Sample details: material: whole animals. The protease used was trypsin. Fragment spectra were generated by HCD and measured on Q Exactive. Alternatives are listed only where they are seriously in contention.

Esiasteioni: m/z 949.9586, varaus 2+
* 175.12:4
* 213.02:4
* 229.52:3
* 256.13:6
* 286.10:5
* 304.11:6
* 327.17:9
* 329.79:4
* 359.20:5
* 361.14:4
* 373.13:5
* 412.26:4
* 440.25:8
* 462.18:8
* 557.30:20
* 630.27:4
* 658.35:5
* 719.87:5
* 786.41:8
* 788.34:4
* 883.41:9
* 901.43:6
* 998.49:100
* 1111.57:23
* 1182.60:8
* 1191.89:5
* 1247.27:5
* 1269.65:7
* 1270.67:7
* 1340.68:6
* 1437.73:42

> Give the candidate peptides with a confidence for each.
ASSDTPASALPDQTPTPSR, confident, 99%

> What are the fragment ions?
175.12  y1
256.13  PAS internal
286.10  SDT-H2O internal
304.11  SDT internal
327.17  QTP internal
359.20  y3
361.14  b4
440.25  PASAL internal
462.18  b5
557.30  y5
630.27  b7
658.35  y6
786.41  y7
788.34  b9
883.41  b10-H2O
901.43  b10
998.49  b11
1111.57  y10
1182.60  y11
1269.65  y12
1340.68  y13
1437.73  y14

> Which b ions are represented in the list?
b4, b5, b7, b9, b10 and b11.